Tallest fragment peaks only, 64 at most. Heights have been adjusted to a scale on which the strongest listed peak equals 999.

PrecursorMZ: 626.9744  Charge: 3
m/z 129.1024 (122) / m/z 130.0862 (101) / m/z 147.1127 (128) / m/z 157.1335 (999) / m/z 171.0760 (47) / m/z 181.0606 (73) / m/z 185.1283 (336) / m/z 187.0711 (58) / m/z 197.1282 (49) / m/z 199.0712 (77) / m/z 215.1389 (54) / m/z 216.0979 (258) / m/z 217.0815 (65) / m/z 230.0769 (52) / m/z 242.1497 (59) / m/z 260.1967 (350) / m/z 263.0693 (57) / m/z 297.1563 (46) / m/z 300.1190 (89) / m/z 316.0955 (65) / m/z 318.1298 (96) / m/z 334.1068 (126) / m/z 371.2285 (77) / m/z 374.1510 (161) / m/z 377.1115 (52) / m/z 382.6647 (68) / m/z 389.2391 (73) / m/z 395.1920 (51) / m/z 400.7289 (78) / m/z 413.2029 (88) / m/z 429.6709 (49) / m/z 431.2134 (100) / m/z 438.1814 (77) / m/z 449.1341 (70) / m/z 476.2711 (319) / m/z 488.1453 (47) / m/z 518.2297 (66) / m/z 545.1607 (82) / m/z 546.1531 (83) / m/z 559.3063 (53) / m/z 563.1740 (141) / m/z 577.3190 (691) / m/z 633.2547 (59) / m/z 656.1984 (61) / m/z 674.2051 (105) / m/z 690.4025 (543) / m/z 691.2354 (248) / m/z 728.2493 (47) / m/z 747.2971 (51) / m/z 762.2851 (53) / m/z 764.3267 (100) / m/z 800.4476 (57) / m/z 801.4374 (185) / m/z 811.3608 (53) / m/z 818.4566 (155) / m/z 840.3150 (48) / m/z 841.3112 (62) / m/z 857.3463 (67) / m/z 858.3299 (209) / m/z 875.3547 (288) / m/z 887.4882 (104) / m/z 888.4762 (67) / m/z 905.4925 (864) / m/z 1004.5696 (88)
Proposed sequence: AIGEM(ox)DNQVSQLTSELK (confidence 99%)
PTMs: oxidation on M5; Calculated mass: 1877.9041 Da; Precursor error: -1.4 ppm; Share of listed intensity explained: 80%; Backbone bonds with an ion: 14 of 16; From protein: Collectin-11 (COLEC11, Q9BWP8); Protein's organism: Homo sapiens; Neutral mass: 1877.901 Da; Residues the ladder does not order: A1-I2, E4-M5
Matched peaks:
y1: 147.1127
y2: 260.1967
y3: 389.2391
y4: 476.2711
y5: 577.3190
y6: 690.4025
y7: 818.4566
y8: 905.4925
y9: 1004.5696
b2: 185.1283
b3: 242.1497
b5: 518.2297
b6: 633.2547
b7: 747.2971
b8: 875.3547
y1-H2O: 129.1024
y1-NH3: 130.0862
y3-H2O: 371.2285
y5-H2O: 559.3063
y7-H2O: 800.4476
y7-NH3: 801.4374
y7-H2O^2: 400.7289
y8-H2O: 887.4882
b8-CH4SO: 811.3608
b8-H2O: 857.3463
b8-NH3: 858.3299
a2: 157.1335
internal GE: 187.0711
internal LT-H2O: 197.1282
internal SE-H2O: 199.0712
internal LT: 215.1389
internal SQ: 216.0979
internal SE: 217.0815
internal DN: 230.0769
internal M(ox)D: 263.0693
internal TSE-H2O: 300.1190
internal GEM(ox)-H2O: 316.0955
internal TSE: 318.1298
internal GEM(ox): 334.1068
internal M(ox)DN: 377.1115
internal LTSE: 431.2134
internal GEM(ox)D: 449.1341

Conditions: The analysed material came from Homo sapiens. Proteins were digested with trypsin. Dissociation method: HCD.